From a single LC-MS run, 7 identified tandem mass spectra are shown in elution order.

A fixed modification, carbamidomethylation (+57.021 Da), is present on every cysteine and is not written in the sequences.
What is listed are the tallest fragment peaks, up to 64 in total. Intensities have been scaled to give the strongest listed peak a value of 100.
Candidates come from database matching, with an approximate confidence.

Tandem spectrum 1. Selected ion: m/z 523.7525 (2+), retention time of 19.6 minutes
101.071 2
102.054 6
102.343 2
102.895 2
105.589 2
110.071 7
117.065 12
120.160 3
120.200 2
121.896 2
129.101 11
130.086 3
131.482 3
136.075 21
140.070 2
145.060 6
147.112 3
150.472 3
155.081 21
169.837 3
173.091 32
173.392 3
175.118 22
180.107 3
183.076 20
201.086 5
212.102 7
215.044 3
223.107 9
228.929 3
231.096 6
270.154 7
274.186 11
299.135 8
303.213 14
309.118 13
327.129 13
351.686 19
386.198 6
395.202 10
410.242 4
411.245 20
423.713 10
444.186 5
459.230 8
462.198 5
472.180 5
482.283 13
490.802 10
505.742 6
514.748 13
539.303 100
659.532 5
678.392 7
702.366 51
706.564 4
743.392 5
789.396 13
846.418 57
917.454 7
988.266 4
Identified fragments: 175.118 y1 +R; 274.186 y2 +V; 411.245 y3 +H; 482.283 y4 +A; 539.303 y5 +G; 270.154 y5^2; 702.366 y6 +Y; 351.686 y6^2; 789.396 y7 +S; 395.202 y7^2; 846.418 y8 +G; 423.713 y8^2; 917.454 y9 +A; 459.230 y9^2; 201.086 b2 +EA; 386.198 y7-H2O^2; 183.076 b2-H2O; 327.129 b4-H2O; 102.054 a1; 173.091 a2; 514.748 prec-H2O^2; 117.065 int(GS-CO); 145.060 int(GS); 110.071 immonium H; 136.075 immonium Y
Best match: EAGSYGAHVR [0.99]
Precursor error: -3.5 ppm; Explained intensity: 72%; Neutral mass: 1045.490 Da

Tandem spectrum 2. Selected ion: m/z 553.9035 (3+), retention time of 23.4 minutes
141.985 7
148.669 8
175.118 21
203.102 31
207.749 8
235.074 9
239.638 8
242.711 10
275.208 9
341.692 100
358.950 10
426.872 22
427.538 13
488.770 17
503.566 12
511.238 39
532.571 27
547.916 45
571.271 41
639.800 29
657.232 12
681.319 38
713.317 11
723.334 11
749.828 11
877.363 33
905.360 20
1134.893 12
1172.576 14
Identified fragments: 175.118 y1 +R; 341.692 y5^2; 571.271 y9^2; 639.800 y10^2 +H; 426.872 y10^3; 713.317 y11^2 +M(ox); 235.074 b2 +SM(ox); 681.319 y11-CH4SO^2; 532.571 prec-CH4SO^3
Best match: SM(ox)M(ox)HSEQDFGFRR [0.90]
Precursor error: -2.6 ppm; Explained intensity: 48%; Neutral mass: 1658.689 Da

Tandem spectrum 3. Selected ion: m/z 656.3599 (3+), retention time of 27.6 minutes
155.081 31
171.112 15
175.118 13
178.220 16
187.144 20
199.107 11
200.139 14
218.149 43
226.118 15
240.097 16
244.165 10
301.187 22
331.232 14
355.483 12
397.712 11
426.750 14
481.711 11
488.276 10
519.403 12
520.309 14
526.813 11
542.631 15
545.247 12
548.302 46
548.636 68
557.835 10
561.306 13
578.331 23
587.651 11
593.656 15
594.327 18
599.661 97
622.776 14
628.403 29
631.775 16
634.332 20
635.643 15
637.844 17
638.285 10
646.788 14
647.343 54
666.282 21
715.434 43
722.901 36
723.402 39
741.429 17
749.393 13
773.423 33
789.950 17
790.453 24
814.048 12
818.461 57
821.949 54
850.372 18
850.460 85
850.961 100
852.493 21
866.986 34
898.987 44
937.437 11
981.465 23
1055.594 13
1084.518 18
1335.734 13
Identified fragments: 244.165 y2 +PK; 301.187 y3 +G; 722.901 y14^2; 773.423 y15^2 +T; 821.949 y16^2 +P; 850.460 y17^2 +G; 898.987 y18^2 +P; 599.661 y18^3; 171.112 b2 +GI; 741.429 y15-CH4SO^2; 789.950 y16-CH4SO^2; 818.461 y17-CH4SO^2; 866.986 y18-CH4SO^2; 723.402 y14^2 isotope; 790.453 y16-CH4SO^2 isotope; 850.961 y17^2 isotope
Best match: GIPGPTGTIRGEM(ox)GVVKGPK [0.90]
Precursor error: -4.6 ppm; Explained intensity: 43%; Neutral mass: 1966.058 Da

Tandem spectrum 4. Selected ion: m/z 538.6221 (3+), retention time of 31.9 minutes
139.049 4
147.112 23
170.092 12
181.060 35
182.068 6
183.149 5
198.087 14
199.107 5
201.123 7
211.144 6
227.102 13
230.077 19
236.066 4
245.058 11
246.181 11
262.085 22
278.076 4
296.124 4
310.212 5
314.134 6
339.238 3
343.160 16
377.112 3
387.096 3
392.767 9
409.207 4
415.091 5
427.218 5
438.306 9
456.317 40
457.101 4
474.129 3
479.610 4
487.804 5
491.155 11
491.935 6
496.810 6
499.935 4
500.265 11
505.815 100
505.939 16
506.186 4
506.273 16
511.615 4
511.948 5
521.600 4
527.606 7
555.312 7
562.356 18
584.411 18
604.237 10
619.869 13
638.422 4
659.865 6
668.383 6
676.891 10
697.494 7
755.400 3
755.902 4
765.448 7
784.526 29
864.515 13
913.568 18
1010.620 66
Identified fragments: 147.112 y1 +K; 246.181 y2 +V; 456.317 y4 +PI; 584.411 y5 +K; 697.494 y6 +I; 784.526 y7 +S; 392.767 y7^2; 913.568 y8 +E; 1010.620 y9 +P; 505.815 y9^2; 562.356 y10^2 +L; 619.869 y11^2 +D; 676.891 y12^2 +N; 262.085 b2 +NM(ox); 491.155 b4 +ND; 604.237 b5 +L; 438.306 y4-H2O; 496.810 y9-H2O^2; 668.383 y12-NH3^2; 198.087 b2-CH4SO; 245.058 b2-NH3; 474.129 b4-NH3; 183.149 int(LP-CO); 199.107 int(PE-CO); 201.123 int(SI); 211.144 int(LP); 227.102 int(PE); 230.077 int(ND); 296.124 int(PES-H2O); 310.212 int(PIV); 314.134 int(PES); 339.238 int(IKP); 343.160 int(NDL); 377.112 int(M(ox)ND); 427.218 int(LPES); 555.312 int(PESIK)
Best match: NM(ox)NDLPESIKPIVK [0.99]
Precursor error: -3.1 ppm; Explained intensity: 73%; Neutral mass: 1612.844 Da

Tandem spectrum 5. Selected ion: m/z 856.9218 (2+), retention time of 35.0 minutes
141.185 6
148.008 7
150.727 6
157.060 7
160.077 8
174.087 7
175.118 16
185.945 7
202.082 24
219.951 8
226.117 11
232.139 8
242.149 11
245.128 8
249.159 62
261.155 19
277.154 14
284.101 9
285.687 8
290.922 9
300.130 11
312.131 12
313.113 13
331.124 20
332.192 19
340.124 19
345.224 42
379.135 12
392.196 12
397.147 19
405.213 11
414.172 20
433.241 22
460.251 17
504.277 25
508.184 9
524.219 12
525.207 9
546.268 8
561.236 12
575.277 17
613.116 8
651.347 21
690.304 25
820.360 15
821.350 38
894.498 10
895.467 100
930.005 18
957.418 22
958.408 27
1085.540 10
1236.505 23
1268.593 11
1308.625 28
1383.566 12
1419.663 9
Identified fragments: 261.155 y3 +GGK; 332.192 y4 +A; 433.241 y5 +T; 504.277 y6 +A; 651.347 y7 +F; 895.467 y9 +PF; 1308.625 y15; 277.154 b2 +YI; 405.213 b3 +Q; 1419.663 y16-NH3; 249.159 a2; 300.130 int(QGGG); 392.196 int(PFF)
Best match: YIQGGGGGQPFFATAGGK [0.90]
Precursor error: -1.6 ppm; Explained intensity: 36%; Neutral mass: 1711.829 Da

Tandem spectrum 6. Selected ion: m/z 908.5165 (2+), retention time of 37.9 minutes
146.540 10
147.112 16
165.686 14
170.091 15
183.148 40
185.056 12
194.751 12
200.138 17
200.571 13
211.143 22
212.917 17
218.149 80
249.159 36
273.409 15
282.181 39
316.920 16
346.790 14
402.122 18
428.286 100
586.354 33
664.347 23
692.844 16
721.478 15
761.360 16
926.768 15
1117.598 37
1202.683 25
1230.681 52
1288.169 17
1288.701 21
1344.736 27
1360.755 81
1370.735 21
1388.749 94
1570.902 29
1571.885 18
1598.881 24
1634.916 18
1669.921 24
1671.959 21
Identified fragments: 147.112 y1 +K; 218.149 y2 +A; 428.286 y4 +PL; 586.354 y6 +GT; 1117.598 b9; 1230.681 b10 +L; 1388.749 b12 +GT; 1598.881 b14 +PL; 1669.921 b15 +A; 200.138 y2-H2O; 1370.735 b12-H2O; 249.159 a2; 1202.683 a10; 1360.755 a12; 183.148 int(PL-CO); 211.143 int(PL); 282.181 int(PLA)
Best match: YIQSERLNLLGTPLAK [0.90]
Precursor error: -3.8 ppm; Explained intensity: 65%; Neutral mass: 1815.018 Da

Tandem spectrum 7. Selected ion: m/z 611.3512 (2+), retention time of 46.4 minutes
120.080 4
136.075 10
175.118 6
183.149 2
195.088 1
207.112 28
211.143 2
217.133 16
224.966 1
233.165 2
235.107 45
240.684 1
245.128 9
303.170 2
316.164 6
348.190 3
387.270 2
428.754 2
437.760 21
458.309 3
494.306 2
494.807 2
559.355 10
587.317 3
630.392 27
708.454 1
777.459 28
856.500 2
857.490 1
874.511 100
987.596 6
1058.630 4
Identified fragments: 175.118 y1 +R; 387.270 y3 +VL; 458.309 y4 +A; 559.355 y5 +T; 630.392 y6 +A; 777.459 y7 +F; 874.511 y8 +P; 437.760 y8^2; 987.596 y9 +L; 494.306 y9^2; 1058.630 y10 +A; 235.107 b2 +YA; 348.190 b3 +L; 856.500 y8-H2O; 857.490 y8-NH3; 428.754 y8-H2O^2; 207.112 a2; 183.149 int(LP-CO); 211.143 int(LP); 217.133 int(PF-CO); 245.128 int(PF); 316.164 int(PFA); 587.317 int(PFATAV); 120.080 immonium F; 136.075 immonium Y; 494.807 y9^2 isotope
Best match: YALPFATAVLR [0.99]
Precursor error: -3.2 ppm; Explained intensity: 97%; Neutral mass: 1220.688 Da

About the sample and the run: The sample originates from Flavobacterium johnsoniae UW101. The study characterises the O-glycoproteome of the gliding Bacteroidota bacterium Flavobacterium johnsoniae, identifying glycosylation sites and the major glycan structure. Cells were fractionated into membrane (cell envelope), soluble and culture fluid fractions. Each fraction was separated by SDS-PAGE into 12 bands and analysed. The sample: strain: UW101; extract: SDS-PAGE gel bands, trypsin digest. Protease: trypsin. Mass spectrometer used: Orbitrap Fusion Lumos.